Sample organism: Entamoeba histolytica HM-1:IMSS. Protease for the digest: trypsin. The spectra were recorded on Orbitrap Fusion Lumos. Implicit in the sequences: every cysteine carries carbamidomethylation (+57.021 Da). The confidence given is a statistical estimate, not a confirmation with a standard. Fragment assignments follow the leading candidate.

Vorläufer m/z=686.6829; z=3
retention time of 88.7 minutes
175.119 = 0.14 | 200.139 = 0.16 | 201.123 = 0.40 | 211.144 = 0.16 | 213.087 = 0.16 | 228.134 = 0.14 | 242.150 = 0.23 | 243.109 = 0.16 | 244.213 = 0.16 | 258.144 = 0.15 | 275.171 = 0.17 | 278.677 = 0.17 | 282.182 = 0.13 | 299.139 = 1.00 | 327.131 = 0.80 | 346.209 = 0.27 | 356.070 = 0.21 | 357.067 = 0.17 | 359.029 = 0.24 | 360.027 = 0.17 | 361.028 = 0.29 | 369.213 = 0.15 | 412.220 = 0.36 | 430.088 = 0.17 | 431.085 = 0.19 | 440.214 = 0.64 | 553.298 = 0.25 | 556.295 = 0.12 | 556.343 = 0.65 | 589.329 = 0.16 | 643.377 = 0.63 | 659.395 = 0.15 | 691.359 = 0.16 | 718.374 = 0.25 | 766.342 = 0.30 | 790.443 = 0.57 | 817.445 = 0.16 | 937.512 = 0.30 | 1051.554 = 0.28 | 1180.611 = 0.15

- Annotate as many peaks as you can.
  275.171: y2 +QK
346.209: y3 +A
556.343: y5 +PL
278.677: y5²⁺
643.377: y6 +S
790.443: y7 +F
937.512: y8 +F
1051.554: y9 +N
327.131: b2 +YY
766.342: b6
258.144: y2-NH3
299.139: a2
200.139: internal-NI-CO
211.144: internal-PL
213.087: internal-PD
228.134: internal-NI
242.150: internal-IQ
243.109: internal-QN
282.182: internal-PLA
369.213: internal-SPLA
440.214: internal-PDNI
553.298: internal-PDNII

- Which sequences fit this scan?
  - YYPDNIIQNFFSPLAQK 99%

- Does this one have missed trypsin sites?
  Missed cleavages: none.